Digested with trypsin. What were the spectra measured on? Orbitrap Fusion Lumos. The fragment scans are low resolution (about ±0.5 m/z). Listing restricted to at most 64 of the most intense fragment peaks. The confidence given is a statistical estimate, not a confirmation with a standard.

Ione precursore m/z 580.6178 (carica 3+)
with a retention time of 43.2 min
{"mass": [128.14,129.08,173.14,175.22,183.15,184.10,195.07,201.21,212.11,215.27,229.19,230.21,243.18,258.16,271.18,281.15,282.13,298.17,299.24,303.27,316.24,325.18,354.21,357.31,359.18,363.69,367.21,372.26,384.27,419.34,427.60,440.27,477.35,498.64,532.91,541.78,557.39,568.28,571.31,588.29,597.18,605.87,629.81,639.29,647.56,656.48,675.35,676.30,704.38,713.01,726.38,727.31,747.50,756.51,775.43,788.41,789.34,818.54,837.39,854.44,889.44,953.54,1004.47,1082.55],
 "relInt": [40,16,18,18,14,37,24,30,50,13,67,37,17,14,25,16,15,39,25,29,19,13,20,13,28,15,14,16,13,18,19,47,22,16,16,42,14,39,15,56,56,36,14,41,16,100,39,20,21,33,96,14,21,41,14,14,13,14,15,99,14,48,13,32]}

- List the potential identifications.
  NNSLTQEVQSAQHQR
Probability: 99%
Other possibilities: -

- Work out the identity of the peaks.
  - y11++, 656.48
- y7, 854.44
- y6, 726.38
- b2, 229.19
- b2-NH3, 212.11
- y8, 953.54
- y3, 440.27
- y9++, 541.78
- y5, 639.29
- y13++, 756.51
- b3-H2O, 298.17
- y4, 568.28
- y10++, 605.87
- y12++, 713.01
- y9, 1082.55
- a2, 201.21
- y2, 303.27
- y8++, 477.35
- y13-H2O++, 747.50
- b3, 316.24
- y7++, 427.60
- y1, 175.22
- y9-H2O++, 532.91
- y7-NH3, 837.39
- y6++, 363.69
- y6 isotope, 727.31

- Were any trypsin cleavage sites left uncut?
  Missed cleavages: none.

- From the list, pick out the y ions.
  y1, y2, y3, y4, y5, y6, y7, y8, y9, y10, y11, y12 and y13.

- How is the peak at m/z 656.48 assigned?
  m/z 656.48 is y11++: the last 11 residues (TQEVQSAQHQR), charge 2+.

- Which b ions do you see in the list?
  b2 and b3.